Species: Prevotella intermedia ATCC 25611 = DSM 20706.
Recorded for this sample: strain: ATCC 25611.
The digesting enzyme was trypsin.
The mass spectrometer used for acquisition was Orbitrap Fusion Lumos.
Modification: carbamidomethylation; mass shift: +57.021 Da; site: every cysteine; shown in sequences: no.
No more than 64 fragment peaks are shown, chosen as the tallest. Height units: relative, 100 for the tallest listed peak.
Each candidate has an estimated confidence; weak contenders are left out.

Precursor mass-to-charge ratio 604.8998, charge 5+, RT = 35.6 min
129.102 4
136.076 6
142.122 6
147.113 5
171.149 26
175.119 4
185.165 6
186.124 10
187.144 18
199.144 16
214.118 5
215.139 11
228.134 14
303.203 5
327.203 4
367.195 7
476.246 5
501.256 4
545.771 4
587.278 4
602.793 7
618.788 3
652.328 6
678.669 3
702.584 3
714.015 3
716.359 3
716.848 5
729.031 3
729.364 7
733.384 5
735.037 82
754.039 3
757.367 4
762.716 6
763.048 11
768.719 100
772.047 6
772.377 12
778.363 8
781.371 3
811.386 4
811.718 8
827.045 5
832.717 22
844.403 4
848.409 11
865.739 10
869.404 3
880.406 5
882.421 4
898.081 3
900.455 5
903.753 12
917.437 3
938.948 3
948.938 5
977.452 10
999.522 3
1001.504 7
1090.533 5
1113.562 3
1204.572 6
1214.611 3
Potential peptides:
* VVINVYEGHLHGYGVFHENKM[Oxidation]YDGVK, high, 90%
Modified residues: oxidation on M21
Elemental formula: C138H202N36O39S
Precursor mass error: -0.8 ppm
Matched intensity: 23%
Cleavages seen: 10 of 25
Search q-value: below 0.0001
Order taken from the database: E7-L10, G12-F16, H17-D23, G24-V25
Assignments: y1-H2O (129.102), imm Y (136.076), y1 (147.113), a2 (171.149), b2 (199.144), y3 (303.203), int. VIN (327.203), y15 3+ (587.278), y10 2+ (618.788), y20 3+ (778.363), y21 3+ (832.717), y22 3+ (865.739), y15 2+ (880.406), y23 3+ (903.753), y16 2+ (948.938)
Likely also present: ITGIRPAFEEVNLEDKEATER, charge 4, m/z 605.06; its peaks: y1 (175.119), b2 (215.139), y4 (476.246), y6 (733.384), y7 (848.409), y8 (977.452), y9 (1090.533), y10 (1204.572)